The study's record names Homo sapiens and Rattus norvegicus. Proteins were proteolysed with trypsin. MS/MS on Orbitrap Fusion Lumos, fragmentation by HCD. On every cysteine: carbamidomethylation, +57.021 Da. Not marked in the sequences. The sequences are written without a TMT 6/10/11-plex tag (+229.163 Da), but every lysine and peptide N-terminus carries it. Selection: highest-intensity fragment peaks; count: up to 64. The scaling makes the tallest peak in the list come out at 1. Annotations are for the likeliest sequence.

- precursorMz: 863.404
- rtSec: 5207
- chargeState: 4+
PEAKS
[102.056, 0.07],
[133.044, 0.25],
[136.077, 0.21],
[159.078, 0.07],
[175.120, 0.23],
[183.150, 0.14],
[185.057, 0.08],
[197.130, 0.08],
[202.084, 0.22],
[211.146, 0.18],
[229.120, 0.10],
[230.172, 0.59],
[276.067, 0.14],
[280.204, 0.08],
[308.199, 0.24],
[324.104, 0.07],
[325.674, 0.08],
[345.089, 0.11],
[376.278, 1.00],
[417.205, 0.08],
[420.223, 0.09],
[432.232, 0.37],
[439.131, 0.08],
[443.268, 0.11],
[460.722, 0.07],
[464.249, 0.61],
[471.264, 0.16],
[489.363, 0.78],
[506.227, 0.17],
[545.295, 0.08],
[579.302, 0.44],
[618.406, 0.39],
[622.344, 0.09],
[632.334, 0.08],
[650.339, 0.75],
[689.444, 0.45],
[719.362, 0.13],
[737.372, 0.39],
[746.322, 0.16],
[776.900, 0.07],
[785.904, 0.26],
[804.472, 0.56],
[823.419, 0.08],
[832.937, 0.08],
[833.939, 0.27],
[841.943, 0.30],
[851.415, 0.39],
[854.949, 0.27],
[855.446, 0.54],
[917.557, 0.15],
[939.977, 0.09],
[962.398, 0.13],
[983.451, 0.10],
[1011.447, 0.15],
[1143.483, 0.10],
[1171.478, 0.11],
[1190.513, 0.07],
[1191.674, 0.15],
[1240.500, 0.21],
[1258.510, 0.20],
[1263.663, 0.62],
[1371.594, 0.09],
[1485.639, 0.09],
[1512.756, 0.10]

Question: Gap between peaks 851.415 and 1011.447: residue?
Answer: Taking the difference yields 160.032, in agreement with cysteine (C) with carbamidomethylation, residue mass 160.031.

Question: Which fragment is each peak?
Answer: 102.056: immonium E | 133.044: immonium C(cam) | 136.077: immonium Y | 159.078: int AS | 183.150: int PL-CO | 202.084: int SN | 211.146: int PL | 229.120: int ID | 230.172: whole tag | 276.067: int CD | 308.199: int PPL | 324.104: int YC | 376.278: y1 | 432.232: b2 | 439.131: int YCD | 471.264: int PPLY | 489.363: y2 | 579.302: b3 | 618.406: y3 | 622.344: a4 | 632.334: b4-H2O | 650.339: b4 | 689.444: y4 | 719.362: b5-H2O | 737.372: b5 | 746.322: int PPLYCD | 804.472: y5 | 823.419: a6 | 851.415: b6 | 917.557: y6 | 939.977: y14++ | 983.451: a7 | 1011.447: b7 | 1143.483: a8 | 1171.478: b8 | 1240.500: b9-H2O | 1258.510: b9 | 1371.594: b10 | 1485.639: b11

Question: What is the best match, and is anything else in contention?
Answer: SDFASNCCSINSPPLYCDSEIDAELK
P(correct): 99%

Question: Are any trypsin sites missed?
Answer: No site was missed.

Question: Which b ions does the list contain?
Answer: b2, b3, b4, b5, b6, b7, b8, b9, b10 and b11.

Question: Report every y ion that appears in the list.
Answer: y1, y2, y3, y4, y5, y6 and y14.

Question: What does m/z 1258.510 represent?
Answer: You are looking at b9 at m/z 1258.510, which corresponds to the first 9 residues (SDFASNCCS), charge 1+.